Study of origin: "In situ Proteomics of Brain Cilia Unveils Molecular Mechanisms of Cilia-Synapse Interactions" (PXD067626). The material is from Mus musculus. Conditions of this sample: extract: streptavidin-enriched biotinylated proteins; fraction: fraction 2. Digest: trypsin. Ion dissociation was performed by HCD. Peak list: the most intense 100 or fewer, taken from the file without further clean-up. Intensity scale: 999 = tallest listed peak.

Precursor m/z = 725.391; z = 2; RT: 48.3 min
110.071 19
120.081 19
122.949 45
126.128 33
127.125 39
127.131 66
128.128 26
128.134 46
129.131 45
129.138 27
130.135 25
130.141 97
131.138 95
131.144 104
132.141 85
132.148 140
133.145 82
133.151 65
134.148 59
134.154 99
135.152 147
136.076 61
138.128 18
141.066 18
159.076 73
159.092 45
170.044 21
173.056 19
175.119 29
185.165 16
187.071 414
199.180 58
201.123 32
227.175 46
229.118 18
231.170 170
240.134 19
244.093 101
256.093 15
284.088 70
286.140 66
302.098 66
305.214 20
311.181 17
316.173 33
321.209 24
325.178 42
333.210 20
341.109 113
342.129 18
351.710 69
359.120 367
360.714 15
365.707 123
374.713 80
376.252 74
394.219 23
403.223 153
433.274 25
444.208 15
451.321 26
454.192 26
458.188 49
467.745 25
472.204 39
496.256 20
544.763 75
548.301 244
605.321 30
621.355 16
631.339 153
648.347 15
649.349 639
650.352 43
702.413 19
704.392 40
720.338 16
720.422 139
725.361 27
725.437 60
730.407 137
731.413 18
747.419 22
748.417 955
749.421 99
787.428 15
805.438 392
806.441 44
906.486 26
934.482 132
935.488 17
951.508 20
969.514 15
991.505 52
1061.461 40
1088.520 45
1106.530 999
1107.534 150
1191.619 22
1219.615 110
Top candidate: [TMTpro]-AGDTVGEGDLLV
P(correct): 0.99
Modifications: a TMTpro tag on the N-terminus | Cleavages seen: 10 of 11 | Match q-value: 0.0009 | Species: Mus musculus
Assigned peaks: 1106.53: b9, 748.42: b5, 649.35: b4, 187.07: internal GE, 805.44: b6, 359.12: internal GEGD, 548.30: b3, 231.17: y2, 631.34: b4-18, 1107.53: b9 13C, 135.15: reporter ion, 132.15: reporter ion, 720.42: a5, 730.41: b5-18, 934.48: b7, 1219.62: b10, 131.14: reporter ion, 244.09: internal GEG, 749.42: b5 13C, 134.15: reporter ion, 130.14: reporter ion, 131.14: reporter ion, 132.14: reporter ion, 133.15: reporter ion, 376.25: b1, 159.08: internal GE-28, 284.09: internal EGD-18, 302.10: internal EGD, 127.13: reporter ion, 286.14: internal VGE, 133.15: reporter ion, 134.15: reporter ion, 199.18: internal LL-28, 991.51: b8, 227.18: internal LL, 128.13: reporter ion, 1088.52: b9-18, 129.13: reporter ion, 806.44: b6 13C, 650.35: b4 13C, 127.13: reporter ion, 126.13: reporter ion, 201.12: internal TV, 129.14: reporter ion, 906.49: a7, 128.13: reporter ion, 130.14: reporter ion, 433.27: b2, 1191.62: a10, 305.21: tag ion, 173.06: internal GD, 731.41: b5-18 13C, 229.12: internal DL, 935.49: b7 13C, 621.36: a4, 787.43: b6-18